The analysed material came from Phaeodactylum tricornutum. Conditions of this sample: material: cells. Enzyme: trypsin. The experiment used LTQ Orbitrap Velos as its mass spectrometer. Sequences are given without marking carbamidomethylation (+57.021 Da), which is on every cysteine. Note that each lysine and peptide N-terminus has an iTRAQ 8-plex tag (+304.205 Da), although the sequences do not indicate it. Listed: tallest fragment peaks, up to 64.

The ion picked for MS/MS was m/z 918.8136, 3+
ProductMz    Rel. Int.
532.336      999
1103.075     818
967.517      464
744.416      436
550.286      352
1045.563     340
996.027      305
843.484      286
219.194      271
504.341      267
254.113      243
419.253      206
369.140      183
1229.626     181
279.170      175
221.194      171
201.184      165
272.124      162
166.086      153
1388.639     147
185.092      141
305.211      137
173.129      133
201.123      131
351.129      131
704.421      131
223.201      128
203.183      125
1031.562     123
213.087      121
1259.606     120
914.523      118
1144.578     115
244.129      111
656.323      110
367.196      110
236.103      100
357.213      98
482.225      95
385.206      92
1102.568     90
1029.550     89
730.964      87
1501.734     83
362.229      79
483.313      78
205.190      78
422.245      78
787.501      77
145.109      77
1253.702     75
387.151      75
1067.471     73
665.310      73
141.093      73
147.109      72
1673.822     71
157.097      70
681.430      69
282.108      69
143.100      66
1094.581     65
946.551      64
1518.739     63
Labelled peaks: 166.086 [y_1 +F]; 279.170 [y_2 +L]; 550.286 [y_5 +PSS]; 665.310 [y_6 +D]; 1253.702 [y_9 +KGV]; 362.229 [b_1 +G]; 419.253 [b_2 +G]; 532.336 [b_3 +I]; 744.416 [b_5 +PD]; 843.484 [b_6 +V]; 914.523 [b_7 +A]; 1029.550 [b_8 +D]; 1144.578 [b_9 +D]; 1259.606 [b_10 +D]; 1388.639 [b_11 +E]; 1501.734 [b_12 +L]; 967.517 [b_13++ +K]; 996.027 [b_14++ +G]; 1045.563 [b_15++ +V]; 1103.075 [b_16++ +D]; 1229.626 [b_19-H2O++]; 504.341 [a_3]; 157.097 [int GV]; 173.129 [int SL-CO]; 185.092 [int PS]; 201.123 [int SL]; 213.087 [int PD]; 272.124 [int GVD]; 385.206 [int PSSL]; 387.151 [int DPSS]; 704.421 [int KGVD]; 305.211 [tag ion]
Candidates:
1. GGIPDVADDDELKGVDPSSLF | 99%
PTMs: only the fixed ones
Elemental formula: C107[13C]14H192N28[15N]2O42
Theoretical neutral mass: 2753.4221 Da
Error: -1.1 ppm
Intensity explained: 67%
Protein: Uncharacterized protein (PTTT1_LOCUS12423, A0A8J9SS20)
Taxon: Phaeodactylum tricornutum
Observed mass: 2753.419 Da